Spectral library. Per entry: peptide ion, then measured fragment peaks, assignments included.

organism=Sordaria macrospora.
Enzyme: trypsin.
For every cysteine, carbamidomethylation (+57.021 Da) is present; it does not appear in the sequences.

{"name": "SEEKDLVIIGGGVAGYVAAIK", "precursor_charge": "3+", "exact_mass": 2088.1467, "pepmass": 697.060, "Mz": [147.073, 147.113, 159.091, 171.113, 173.128, 175.119, 177.103, 185.164, 200.103, 201.123, 213.159, 214.118, 226.118, 228.133, 243.143, 260.196, 271.138, 285.155, 312.229, 321.662, 331.235, 391.199, 402.269, 462.232, 501.336, 533.269, 545.264, 566.263, 579.282, 589.246, 624.305, 642.320, 664.407, 702.324, 721.420, 726.350, 773.424, 789.391, 792.462, 801.397, 839.410, 860.420, 870.413, 896.468, 912.450, 914.480, 927.468, 938.469, 948.544, 972.481, 998.516, 1005.556, 1006.574, 1017.471, 1027.564, 1028.550, 1062.596, 1069.536, 1131.519, 1175.668, 1198.622, 1301.620, 1617.196, 1866.345], "intensity": [10, 16, 6, 6, 5, 22, 6, 7, 5, 6, 17, 6, 12, 7, 6, 12, 6, 5, 5, 19, 9, 5, 18, 15, 8, 13, 17, 6, 6, 8, 8, 79, 12, 23, 71, 6, 6, 45, 97, 94, 7, 46, 9, 6, 5, 100, 9, 9, 8, 7, 15, 22, 11, 17, 6, 7, 64, 11, 39, 11, 28, 8, 5, 6], "label": ["", "y1", "", "internal-IG", "", "", "", "internal-LV-CO", "", "", "internal-LV", "internal-GGV", "", "internal-IGG", "", "y2", "internal-GGGV", "internal-IGGG", "", "", "y3", "internal-VAGY", "y4", "", "y5", "", "", "", "", "b5", "", "", "y6", "b6", "y7", "", "", "", "y8", "b7", "", "", "", "b8-H2O", "", "b8", "", "", "y10", "", "", "y11", "", "", "b9", "", "y12", "", "", "y13", "b12", "", "", ""]}
ID confidence: 0.99